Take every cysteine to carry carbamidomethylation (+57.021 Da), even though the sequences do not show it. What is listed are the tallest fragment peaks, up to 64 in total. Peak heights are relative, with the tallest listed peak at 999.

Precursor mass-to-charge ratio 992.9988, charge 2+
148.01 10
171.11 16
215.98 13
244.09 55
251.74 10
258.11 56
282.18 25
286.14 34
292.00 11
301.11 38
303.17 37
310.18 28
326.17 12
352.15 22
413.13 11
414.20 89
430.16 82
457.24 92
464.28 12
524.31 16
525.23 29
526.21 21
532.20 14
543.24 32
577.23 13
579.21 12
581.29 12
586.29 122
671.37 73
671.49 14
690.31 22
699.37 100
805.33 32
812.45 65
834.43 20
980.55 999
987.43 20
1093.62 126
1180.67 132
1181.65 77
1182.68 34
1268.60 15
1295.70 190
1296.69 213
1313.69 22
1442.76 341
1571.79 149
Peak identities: y2 (310.18), y3 (457.24), y4 (586.29), y5 (699.37), y6 (812.45), y8 (980.55), y9 (1093.62), y10 (1180.67), y11 (1295.70), y12 (1442.76), y13 (1571.79), b2 (171.11), b3 (286.14), b4 (414.20), b5 (543.24), b6 (690.31), b7 (805.33), b5-H2O (525.23), b5-NH3 (526.21), b9-H2O (987.43), b12-H2O (1268.60), int. DQ (244.09), int. QE (258.11), int. LPA (282.18), int. GDQ (301.11), int. GDQE (430.16), int. PALLE (524.31), int. PALLEF (671.37)
Best candidate: IGDQEFDSLPALLEFYK
Posterior probability: 0.99
Calculated mass: 1983.9830 Da | Error: +0.0 ppm | Bonds covered: 13 of 16 | Protein match: Adapter molecule crk (CRK, P46108) | Protein's organism: Homo sapiens | Order taken from the database: I1-G2, P10-A11, Y16-K17

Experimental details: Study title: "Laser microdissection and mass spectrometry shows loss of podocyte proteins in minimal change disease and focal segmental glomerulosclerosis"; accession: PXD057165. Sample species: Homo sapiens. Experimental condition: material: kidney glomeruli (laser-microdissected, FFPE biopsy); clinical group: membranous nephropathy. The proteins had been digested by trypsin. Analysis was carried out on Q Exactive.